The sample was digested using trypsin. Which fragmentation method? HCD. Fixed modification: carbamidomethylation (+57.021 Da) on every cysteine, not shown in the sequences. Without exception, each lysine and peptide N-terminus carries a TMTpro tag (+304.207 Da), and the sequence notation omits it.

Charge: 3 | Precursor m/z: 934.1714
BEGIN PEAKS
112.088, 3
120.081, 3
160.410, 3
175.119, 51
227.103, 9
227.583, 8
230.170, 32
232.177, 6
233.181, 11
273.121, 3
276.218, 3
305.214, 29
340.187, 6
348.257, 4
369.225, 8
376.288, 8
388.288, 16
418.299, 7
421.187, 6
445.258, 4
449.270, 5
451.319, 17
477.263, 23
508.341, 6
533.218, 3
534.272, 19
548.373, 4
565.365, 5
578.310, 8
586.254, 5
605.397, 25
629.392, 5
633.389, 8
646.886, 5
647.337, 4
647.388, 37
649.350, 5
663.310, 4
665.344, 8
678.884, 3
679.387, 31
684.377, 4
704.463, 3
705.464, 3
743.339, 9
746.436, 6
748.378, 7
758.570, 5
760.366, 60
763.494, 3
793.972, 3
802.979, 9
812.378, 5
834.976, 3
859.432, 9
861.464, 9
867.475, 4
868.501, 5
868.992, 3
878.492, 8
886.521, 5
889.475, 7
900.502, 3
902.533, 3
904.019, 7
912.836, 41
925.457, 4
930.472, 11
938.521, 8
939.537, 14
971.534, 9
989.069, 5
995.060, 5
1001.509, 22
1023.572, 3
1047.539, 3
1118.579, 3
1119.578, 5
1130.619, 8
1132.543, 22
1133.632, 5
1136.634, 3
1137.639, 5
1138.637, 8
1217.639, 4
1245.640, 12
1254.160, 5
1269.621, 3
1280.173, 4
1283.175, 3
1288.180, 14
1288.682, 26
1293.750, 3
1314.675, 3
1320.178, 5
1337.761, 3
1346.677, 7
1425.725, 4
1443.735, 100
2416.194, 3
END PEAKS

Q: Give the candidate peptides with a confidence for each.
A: GDTSM(+15.99)LKPTLMAAVPEIMDR
Estimated confidence: confident, 99%

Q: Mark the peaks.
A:
175.119: y1
421.187: y3
534.272: y4
663.310: y5
760.366: y6
859.432: y7
930.472: y8
1001.509: y9
1132.543: y10
1245.640: y11
1346.677: y12
1443.735: y13
938.521: y14++
995.060: y15++
477.263: b2
578.310: b3
665.344: b4
812.378: b5
925.457: b6
679.387: b7++
834.976: b10++
900.502: b11++
971.534: b13++
273.121: y2-NH3
743.339: y6-NH3
1425.725: y13-H2O
647.337: b4-H2O
748.378: b5-CH4SO
861.464: b6-CH4SO
449.270: a2
912.836: precursor-CH4SO+++
227.103: internal-PE
340.187: internal-PEI
586.254: internal-PEIMD
112.088: immonium R-NH3
305.214: tag ion

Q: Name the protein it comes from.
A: Fatty acid CoA ligase Acsl3 (ACSL3, O95573, Homo sapiens), residues 370 to 389.

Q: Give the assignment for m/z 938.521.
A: That peak, m/z 938.521, is y14++: the last 14 residues (KPTLMAAVPEIMDR), charge 2+.